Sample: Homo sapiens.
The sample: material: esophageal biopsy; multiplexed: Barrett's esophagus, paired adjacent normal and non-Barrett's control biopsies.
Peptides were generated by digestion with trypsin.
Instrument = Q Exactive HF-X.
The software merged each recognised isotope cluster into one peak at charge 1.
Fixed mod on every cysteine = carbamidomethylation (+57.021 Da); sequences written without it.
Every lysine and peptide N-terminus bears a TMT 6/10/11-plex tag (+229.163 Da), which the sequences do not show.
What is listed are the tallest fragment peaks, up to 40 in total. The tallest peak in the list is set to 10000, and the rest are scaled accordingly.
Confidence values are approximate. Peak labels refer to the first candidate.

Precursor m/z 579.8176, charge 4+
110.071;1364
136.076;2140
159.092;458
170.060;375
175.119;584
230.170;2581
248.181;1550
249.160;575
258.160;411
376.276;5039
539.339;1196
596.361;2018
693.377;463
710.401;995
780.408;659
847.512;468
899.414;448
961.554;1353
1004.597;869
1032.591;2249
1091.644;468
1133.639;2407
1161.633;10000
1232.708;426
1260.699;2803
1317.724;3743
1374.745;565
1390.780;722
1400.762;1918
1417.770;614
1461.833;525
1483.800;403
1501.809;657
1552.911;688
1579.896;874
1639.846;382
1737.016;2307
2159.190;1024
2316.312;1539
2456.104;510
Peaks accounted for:
1161.63  b6
376.28  y1
1317.72  b8
1260.70  b7
230.17  cleaved tag
1133.64  a6
1032.59  b5
136.08  imm(Y)
596.36  y3
1400.76  b9-H2O
961.55  b4
539.34  y2
710.40  y4
1004.60  a5
780.41  y5-NH3
1501.81  b10-H2O
847.51  b3
693.38  y4-NH3
1232.71  a7
Candidate peptides: {"MKENAEVGTTSNGYK": "near certain, 99%"}
Formula: C91[13C]12H169N22[15N]3O32S | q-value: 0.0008 | Protein's organism: Homo sapiens | Observed mass: 2315.241 Da